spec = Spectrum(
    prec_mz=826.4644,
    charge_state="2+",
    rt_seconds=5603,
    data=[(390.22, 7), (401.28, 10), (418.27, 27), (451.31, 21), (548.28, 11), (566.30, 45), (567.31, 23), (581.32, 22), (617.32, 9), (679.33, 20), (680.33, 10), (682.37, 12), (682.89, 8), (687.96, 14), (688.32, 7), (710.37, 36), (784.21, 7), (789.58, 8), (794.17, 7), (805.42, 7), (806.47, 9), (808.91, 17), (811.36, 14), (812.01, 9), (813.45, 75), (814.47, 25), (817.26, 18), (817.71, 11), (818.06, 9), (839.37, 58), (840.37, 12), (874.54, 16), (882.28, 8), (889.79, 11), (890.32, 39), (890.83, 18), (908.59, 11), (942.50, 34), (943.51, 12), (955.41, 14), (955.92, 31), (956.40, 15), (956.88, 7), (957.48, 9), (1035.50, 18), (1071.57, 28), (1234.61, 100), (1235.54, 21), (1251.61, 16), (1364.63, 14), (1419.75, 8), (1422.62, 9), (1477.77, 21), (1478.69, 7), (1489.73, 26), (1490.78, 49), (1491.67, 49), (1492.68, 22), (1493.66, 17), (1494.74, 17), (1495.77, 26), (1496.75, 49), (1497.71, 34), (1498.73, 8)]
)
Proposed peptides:
1. (tmtpro)-LYEEPVSELLR (confidence 0.99)
PTMs: a TMTpro tag on the N-terminus
Theoretical neutral mass: 1650.9153 Da
Precursor error: -0.7 ppm
Cleavages seen: 8 of 10
Precursor neutral mass: 1650.914 Da
Annotation: {"y3": 401.28, "y5": 617.32, "y7": 813.45, "y8": 942.50, "y9": 1071.57, "y10": 1234.61, "b1": 418.27, "b2": 581.32, "b3": 710.37, "b4": 839.37, "b6": 1035.50, "b8": 1251.61, "b9": 1364.63, "b10": 1477.77, "a1": 390.22, "a3": 682.37, "a4": 811.36, "precursor-H2O++": 817.26, "y7 iso1": 814.47, "b4 iso1": 840.37, "y8 iso1": 943.51, "y10 iso1": 1235.54, "b10 iso1": 1478.69}

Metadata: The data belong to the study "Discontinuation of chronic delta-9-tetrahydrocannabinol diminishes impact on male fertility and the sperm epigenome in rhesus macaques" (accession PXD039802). The sample material stems from Macaca mulatta. Digestion protease: trypsin. Instrument = Orbitrap Fusion. MS2 resolution: low (0.5 m/z tolerance).